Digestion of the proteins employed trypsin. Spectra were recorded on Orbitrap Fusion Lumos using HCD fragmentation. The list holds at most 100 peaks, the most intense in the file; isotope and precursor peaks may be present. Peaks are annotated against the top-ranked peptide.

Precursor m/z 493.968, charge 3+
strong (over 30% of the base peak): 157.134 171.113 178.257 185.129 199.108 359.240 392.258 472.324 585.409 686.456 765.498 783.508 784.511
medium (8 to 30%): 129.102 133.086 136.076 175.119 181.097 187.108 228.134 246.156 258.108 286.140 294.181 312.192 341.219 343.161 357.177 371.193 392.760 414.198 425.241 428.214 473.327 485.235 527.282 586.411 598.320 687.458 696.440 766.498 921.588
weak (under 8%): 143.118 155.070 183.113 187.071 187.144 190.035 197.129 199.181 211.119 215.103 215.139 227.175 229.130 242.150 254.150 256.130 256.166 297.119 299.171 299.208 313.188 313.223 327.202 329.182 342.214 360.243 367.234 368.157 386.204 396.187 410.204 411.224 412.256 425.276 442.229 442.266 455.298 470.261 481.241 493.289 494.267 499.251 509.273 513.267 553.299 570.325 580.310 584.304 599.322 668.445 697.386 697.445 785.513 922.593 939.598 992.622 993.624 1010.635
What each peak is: internal-VA-CO (143.12), a2 (157.13), internal-VA (171.11), y1 (175.12), internal-PT-H2O (181.10), b2 (185.13), internal-AD (187.07), internal-DV-CO (187.11), internal-TI-CO (187.14), internal-VP (197.13), internal-PT (199.11), internal-II-CO (199.18), internal-DV (215.10), internal-TI (215.14), internal-II (227.18), internal-VAG (228.13), y2-NH3 (229.13), y2 (246.16), internal-GVP (254.15), b3 (256.17), internal-AAD (258.11), internal-ADV (286.14), internal-PTI-H2O (294.18), internal-PTI (312.19), internal-VAGV (327.20), y3-NH3 (342.21), internal-DVAG (343.16), internal-AADV (357.18), y3 (359.24), y3 iso1 (360.24), b4 (371.19), y7²⁺ (392.26), y7²⁺ iso1 (392.76), internal-PTII (425.28), a5 (442.27), y4-NH3 (455.30), b5 (470.26), y4 (472.32), y4 iso1 (473.33), a7 (570.33), b7-H2O (580.31), y5 (585.41), y5 iso1 (586.41), b7 (598.32), b7 iso1 (599.32), y6-H2O (668.45), y6 (686.46), y6 iso1 (687.46), b8 (697.39), y7-H2O (765.50), y7-H2O iso1 (766.50), y7 (783.51), y7 iso1 (784.51), y7 iso2 (785.51), y9-H2O (921.59), y9-H2O iso1 (922.59), y9 (939.60), y10-H2O (992.62), y10-H2O iso1 (993.62), y10 (1010.64)
Likeliest peptide: LAADVAGVPTIILAR (0.99)
Molecular formula: C67H118N18O19
Share of listed intensity explained: 75%
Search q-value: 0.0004
Observed mass: 1478.882 Da